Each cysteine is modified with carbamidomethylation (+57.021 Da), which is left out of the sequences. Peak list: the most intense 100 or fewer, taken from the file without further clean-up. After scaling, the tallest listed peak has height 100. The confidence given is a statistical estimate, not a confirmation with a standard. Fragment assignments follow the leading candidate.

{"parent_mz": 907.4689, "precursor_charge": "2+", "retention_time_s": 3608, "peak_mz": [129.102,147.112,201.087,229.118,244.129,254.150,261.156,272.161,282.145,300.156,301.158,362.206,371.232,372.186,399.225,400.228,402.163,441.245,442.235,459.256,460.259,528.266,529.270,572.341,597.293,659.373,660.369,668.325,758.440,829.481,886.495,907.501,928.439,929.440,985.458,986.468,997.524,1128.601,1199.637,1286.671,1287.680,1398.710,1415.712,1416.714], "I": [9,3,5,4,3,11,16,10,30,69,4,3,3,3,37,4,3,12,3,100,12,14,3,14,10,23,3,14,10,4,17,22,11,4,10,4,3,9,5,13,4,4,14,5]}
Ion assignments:
| m/z | ion |
|---|---|
| 147.112 | y1 |
| 261.156 | y2 |
| 362.206 | y3 |
| 459.256 | y4 |
| 572.341 | y5 |
| 659.373 | y6 |
| 758.440 | y7 |
| 829.481 | y8 |
| 886.495 | y9 |
| 1128.601 | y11 |
| 1199.637 | y12 |
| 1286.671 | y13 |
| 1415.712 | y14 |
| 201.087 | b2 |
| 300.156 | b3 |
| 399.225 | b4 |
| 528.266 | b5 |
| 928.439 | b9 |
| 985.458 | b10 |
| 129.102 | y1-H2O |
| 244.129 | y2-NH3 |
| 441.245 | y4-H2O |
| 997.524 | y10-NH3 |
| 282.145 | b3-H2O |
| 597.293 | b6-H2O |
| 668.325 | b7-H2O |
| 272.161 | a3 |
| 371.232 | a4 |
| 229.118 | internal VE |
| 402.163 | internal ESAN |
| 301.158 | b3 iso1 |
| 400.228 | b4 iso1 |
| 460.259 | y4 iso1 |
| 529.270 | b5 iso1 |
| 929.440 | b9 iso1 |
| 986.468 | b10 iso1 |
| 1287.680 | y13 iso1 |
| 1416.714 | y14 iso1 |
Candidate: [+42.0106]-GTVVESANQGAVSLPTNK, probability 0.99
Monoisotopic mass: 1812.9218 Da; Precursor error: +0.8 ppm; Explained intensity: 92%; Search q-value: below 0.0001; Taxon: Solanum lycopersicum; Precursor neutral mass: 1812.923 Da; Stretches of unproven order: G1-T2, N8-Q9

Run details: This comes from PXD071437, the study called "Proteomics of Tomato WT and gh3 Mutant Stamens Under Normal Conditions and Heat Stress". The sample material stems from Solanum lycopersicum. The sample: strain: Micro-Tom; material: stamens from 10 mm floral buds. Proteolytic enzyme: trypsin. Data acquired on Q Exactive.